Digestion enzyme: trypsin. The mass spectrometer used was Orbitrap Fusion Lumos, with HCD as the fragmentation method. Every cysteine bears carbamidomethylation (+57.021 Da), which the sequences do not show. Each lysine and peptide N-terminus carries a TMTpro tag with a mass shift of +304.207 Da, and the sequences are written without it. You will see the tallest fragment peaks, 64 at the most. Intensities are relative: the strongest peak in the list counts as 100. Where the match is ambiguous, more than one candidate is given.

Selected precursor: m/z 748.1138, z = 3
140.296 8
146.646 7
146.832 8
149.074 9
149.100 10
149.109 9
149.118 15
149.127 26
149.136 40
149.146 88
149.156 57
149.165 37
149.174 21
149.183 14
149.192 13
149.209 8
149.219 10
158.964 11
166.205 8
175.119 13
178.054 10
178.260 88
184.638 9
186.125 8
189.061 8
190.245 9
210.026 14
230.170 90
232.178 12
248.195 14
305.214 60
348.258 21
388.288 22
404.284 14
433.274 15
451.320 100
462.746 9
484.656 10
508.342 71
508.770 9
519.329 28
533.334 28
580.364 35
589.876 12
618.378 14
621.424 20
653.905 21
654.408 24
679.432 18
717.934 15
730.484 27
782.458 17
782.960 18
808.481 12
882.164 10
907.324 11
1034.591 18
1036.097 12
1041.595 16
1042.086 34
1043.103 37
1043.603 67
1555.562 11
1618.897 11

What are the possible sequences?
QKAELQQEVEK
Confidence: 99%

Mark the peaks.
305.214 is whole tag | 433.274 is b1 | 451.320 is y1 | 533.334 is b4++ | 580.364 is y2 | 589.876 is b5++ | 653.905 is b6++ | 654.408 is b6++ isotope | 679.432 is y3 | 717.934 is b7++ | 782.458 is b8++ | 782.960 is b8++ isotope | 808.481 is y4

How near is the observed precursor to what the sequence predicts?
The mass error is +2.0 ppm, as the calculated m/z is 748.1123.